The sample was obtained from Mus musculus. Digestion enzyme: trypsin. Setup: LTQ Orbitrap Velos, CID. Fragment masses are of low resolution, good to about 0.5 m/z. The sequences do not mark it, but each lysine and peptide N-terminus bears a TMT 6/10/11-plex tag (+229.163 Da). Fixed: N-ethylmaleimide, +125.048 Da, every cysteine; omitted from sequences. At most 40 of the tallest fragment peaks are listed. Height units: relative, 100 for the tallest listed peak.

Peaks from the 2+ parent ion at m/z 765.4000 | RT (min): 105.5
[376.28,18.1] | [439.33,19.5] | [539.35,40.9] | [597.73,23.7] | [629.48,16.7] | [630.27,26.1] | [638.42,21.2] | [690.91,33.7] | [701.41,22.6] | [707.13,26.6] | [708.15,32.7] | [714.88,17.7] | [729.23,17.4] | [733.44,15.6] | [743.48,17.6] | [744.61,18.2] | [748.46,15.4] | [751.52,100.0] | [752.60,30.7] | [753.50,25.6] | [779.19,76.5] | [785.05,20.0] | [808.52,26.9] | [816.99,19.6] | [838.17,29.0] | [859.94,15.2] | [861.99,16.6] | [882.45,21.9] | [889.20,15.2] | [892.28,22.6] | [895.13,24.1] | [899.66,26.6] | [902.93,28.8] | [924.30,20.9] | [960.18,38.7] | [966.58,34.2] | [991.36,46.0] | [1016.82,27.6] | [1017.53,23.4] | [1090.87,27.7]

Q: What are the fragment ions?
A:
779.19	y6
892.28	y7
991.36	y8
539.35	b3
638.42	b4
751.52	b5
966.58	b7
733.44	b5-H2O
752.60	b5 isotope

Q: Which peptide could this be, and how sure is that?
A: {"LPVVISQCGEM": "99%"}